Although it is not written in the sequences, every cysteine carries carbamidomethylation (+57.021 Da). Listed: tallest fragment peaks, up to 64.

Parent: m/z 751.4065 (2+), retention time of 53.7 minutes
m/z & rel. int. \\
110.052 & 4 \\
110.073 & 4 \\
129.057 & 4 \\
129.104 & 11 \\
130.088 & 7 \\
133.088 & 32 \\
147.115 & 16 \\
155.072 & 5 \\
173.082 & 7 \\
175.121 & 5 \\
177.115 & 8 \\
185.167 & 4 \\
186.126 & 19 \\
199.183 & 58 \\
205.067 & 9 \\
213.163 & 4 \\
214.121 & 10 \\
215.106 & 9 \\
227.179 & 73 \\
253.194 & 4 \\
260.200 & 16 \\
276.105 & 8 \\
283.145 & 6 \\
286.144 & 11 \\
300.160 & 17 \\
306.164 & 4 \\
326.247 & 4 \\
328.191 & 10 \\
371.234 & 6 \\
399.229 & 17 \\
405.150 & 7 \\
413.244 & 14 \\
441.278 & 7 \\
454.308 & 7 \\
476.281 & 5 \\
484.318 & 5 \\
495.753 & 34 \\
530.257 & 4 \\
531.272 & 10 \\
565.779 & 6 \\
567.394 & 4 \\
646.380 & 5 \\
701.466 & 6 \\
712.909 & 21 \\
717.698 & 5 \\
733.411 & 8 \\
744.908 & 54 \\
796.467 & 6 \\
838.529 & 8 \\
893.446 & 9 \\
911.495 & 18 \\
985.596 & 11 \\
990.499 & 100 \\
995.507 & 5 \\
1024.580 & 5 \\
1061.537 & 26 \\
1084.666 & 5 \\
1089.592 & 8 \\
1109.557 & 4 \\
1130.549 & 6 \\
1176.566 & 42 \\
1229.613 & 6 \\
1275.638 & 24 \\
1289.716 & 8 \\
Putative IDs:
  ILVDAPCSGLGLMR | 0.99
Monoisotopic mass: 1500.7793 Da | Mass error: +12.8 ppm | Matched intensity: 52% | Cleavages seen: 9 of 13 | Neutral mass: 1500.798 Da | Residues whose order the peaks leave open: G9-L12
Explained peaks: y9 at 990.50 | b2 at 227.18 | a2 at 199.18 | y11 at 1176.57 | y9^2 at 495.75 | y10 at 1061.54 | y12 at 1275.64 | internal-LVDA at 399.23 | internal-VDA at 286.14 | internal-LVD at 328.19 | y10^2 at 531.27 | y8 at 893.45 | internal-VD at 215.11 | y7 at 733.41 | b4 at 441.28 | y6 at 646.38 | y1 at 175.12 | internal-LV at 213.16 | b3 at 326.25 | y2 at 306.16 | internal-LV-CO at 185.17

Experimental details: Recorded for this sample: material: bacterial cells; medium: meat simulation medium; time: exponential growth phase. Digestion of the proteins employed trypsin. Spectra were acquired by HCD fragmentation; the instrument was Q Exactive HF-X.